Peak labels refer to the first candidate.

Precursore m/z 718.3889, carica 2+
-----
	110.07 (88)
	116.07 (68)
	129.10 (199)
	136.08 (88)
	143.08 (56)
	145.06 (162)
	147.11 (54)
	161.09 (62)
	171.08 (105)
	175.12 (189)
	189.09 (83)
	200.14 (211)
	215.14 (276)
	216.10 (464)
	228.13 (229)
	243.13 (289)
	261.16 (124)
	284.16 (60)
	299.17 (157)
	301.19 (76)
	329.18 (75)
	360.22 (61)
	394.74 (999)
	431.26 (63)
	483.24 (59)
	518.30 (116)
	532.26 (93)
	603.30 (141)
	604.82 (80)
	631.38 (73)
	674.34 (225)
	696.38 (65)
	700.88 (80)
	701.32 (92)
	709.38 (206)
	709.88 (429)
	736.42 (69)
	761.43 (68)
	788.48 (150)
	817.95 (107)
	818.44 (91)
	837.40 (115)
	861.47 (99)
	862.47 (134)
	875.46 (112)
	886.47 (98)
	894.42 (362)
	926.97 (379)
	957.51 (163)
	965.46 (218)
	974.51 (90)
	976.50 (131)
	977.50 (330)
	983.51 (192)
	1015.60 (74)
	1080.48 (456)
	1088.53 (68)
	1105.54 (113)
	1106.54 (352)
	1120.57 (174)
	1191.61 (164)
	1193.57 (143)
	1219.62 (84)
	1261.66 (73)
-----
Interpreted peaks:
ion	m/z
y1 +R	175.12
y7	788.48
y7 2+	394.74
y11 2+	604.82
b2 +NL	228.13
b3 +A	299.17
b9	974.51
b12 +VST	1261.66
y8-NH3	886.47
y9-NH3	957.51
y10-NH3	1120.57
y11-NH3	1191.61
a2	200.14
parent-H2O 2+	709.38
parent-NH3 2+	709.88
imm(Y)	136.08
Candidate sequences:
- NLAYADGLRVSTR | 90%
Modifications: none | Theoretical neutral mass: 1434.7579 Da | Error: +3.7 ppm | Bond coverage: 5 of 12 | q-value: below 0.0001 | Taxon: Akkermansia muciniphila | Measured neutral mass: 1434.763 Da
Likely co-fragmented peptide: SGALEDTELSAVNK (2+), giving b2 145.06, y1 147.11, b3 216.10, y2 261.16, b4 329.18, y3 360.22, y4 431.26, y5 518.30, y6 631.38, y8 861.47, y9 976.50, y10 1105.54

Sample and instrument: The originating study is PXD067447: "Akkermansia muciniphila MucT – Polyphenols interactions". Sample origin: Akkermansia muciniphila ATCC BAA-835. The sample: strain: MucT (ATCC BAA-835); material: cells; medium: basal medium; treatment: vehicle control; time: 21 h. Protein cleavage by trypsin. Recorded with HCD fragmentation (instrument: Orbitrap Exploris 480).